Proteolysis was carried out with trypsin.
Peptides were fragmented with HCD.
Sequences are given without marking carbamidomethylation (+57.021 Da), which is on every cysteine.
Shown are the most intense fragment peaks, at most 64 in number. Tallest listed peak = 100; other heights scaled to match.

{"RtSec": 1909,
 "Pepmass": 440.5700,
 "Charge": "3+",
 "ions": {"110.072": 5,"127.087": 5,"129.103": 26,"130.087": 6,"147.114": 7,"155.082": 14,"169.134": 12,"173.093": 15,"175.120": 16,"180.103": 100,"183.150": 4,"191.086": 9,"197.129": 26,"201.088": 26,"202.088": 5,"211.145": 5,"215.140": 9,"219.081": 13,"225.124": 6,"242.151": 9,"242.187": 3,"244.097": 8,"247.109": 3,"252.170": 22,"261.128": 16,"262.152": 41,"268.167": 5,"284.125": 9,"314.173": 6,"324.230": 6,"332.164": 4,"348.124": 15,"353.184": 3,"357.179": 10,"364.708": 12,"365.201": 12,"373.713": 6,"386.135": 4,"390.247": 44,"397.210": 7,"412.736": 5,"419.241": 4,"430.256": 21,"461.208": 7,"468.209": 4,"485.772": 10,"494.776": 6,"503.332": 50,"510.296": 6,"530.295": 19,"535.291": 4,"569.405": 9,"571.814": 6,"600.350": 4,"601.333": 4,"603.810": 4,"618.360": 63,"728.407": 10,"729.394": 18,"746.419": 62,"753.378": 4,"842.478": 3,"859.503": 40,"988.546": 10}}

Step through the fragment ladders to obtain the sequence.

Converting the precursor at m/z 440.5700 (3+) to neutral mass gives 1318.688 Da.

In the y series, reading runs from the C-terminus and begins at water plus a proton (19.018):
y1 175.120: +156.102 = R
y2 262.152: +87.032 = S
y3 390.247: +128.095 = K
y4 503.332: +113.085 = L/I
y5 618.360: +115.028 = D
y6 746.419: +128.059 = Q
y7 859.503: +113.084 = L/I
y8 988.546: +129.043 = E
How far from the last y ion to MH+? 331.15 = a gap (residues unknown)

We read the b series from the N-terminus, starting from a proton (1.007):
b2 261.128: +260.121 = a gap that could be L/I + M(+15.99), or P + Y
b3 332.164: +71.036 = A
b4 461.208: +129.044 = E

Sequence with mass gaps: [gap 260.121]AELQDLKSR. Mass does not tell L from I, so L stands for either.

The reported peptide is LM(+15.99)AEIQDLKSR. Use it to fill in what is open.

LM(+15.99) accounts for the 260.121 gap (calc. 260.119).
The whole peptide comes to 1318.691 Da, against 1318.688 measured.

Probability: 90%
Marked peaks:
int(AE-CO)	173.093
y1+	175.120
int(M(+15.99)A-CO)	191.086
b2-CH4SO+	197.129
int(AE)	201.088
int(M(+15.99)A)	219.081
int(IQ)	242.151
int(LK)	242.187
y4++	252.170
b2+	261.128
y2+	262.152
b3-CH4SO+	268.167
int(AEI)	314.173
b3+	332.164
int(M(+15.99)AE)	348.124
int(IQD)	357.179
y6-H2O++	364.708
y6-NH3++	365.201
y6++	373.713
y3+	390.247
b4-CH4SO+	397.210
precursor-CH4SO+++	419.241
y7++	430.256
b4+	461.208
y8-H2O++	485.772
y8++	494.776
y4+	503.332
b5-CH4SO+	510.296
y9++	530.295
y10-CH4SO++	571.814
y5-H2O+	600.350
y5-NH3+	601.333
y10++	603.810
y5+	618.360
y6-H2O+	728.407
y6-NH3+	729.394
y6+	746.419
b7-CH4SO+	753.378
y7-NH3+	842.478
y7+	859.503
y8+	988.546